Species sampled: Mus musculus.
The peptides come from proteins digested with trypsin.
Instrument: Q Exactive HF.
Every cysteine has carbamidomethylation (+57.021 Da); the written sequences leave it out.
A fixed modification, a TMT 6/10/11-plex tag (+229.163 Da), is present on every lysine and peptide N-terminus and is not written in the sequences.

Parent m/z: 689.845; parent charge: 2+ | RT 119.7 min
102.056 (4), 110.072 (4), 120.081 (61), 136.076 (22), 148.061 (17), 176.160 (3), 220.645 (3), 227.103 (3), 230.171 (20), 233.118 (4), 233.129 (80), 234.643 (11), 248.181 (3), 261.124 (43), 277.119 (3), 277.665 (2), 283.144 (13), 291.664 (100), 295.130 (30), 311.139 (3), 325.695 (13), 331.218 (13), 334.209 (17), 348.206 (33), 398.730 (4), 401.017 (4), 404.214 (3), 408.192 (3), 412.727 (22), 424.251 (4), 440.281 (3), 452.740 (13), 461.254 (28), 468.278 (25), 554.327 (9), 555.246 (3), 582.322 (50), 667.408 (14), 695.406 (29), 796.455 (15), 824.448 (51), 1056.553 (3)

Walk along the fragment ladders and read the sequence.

Converting the precursor at m/z 689.845 (2+) to neutral mass gives 1377.675 Da.

Beginning at water plus a proton (19.018), read the y ions from the C-terminus:
y1 148.061: +129.043 = E
y2 295.130: +147.069 = F
y4 555.246: +260.116 = possibly L/I + M(+15.99), or P + Y (order not shown)
The gap from the last y ion to the whole peptide (MH+) is 823.44, which corresponds to an unresolved gap

From the N-terminus, the b series, with one proton (1.007) as its origin:
b1 331.218: +330.211 = T with the terminal +229.16
b2 468.278: +137.060 = H
b3 582.322: +114.044 = N
b4 695.406: +113.084 = L/I
b5 824.448: +129.042 = E

So far the sequence reads THNLE[260.116 Da]FE, with masses in place of the unread parts. Any L could be I.

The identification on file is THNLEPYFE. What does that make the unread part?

PY accounts for the 260.116 gap (calc. 260.116).
Its calculated mass is 1377.677 Da, and the precursor gives 1377.675.

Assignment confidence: high
Fragment matches: 102.056 -> immonium E, 110.072 -> immonium H, 120.081 -> immonium F, 136.076 -> immonium Y, 148.061 -> y1, 227.103 -> internal EP, 230.171 -> whole tag, 233.129 -> internal PY-CO, 261.124 -> internal PY, 277.119 -> y2-H2O, 283.144 -> internal YF-CO, 295.130 -> y2, 311.139 -> internal YF, 331.218 -> b1, 348.206 -> b4++, 404.214 -> b5-NH3++, 408.192 -> internal PYF, 412.727 -> b5++, 440.281 -> a2, 452.740 -> b6-NH3++, 461.254 -> b6++, 468.278 -> b2, 554.327 -> a3, 555.246 -> y4, 582.322 -> b3, 667.408 -> a4, 695.406 -> b4, 796.455 -> a5, 824.448 -> b5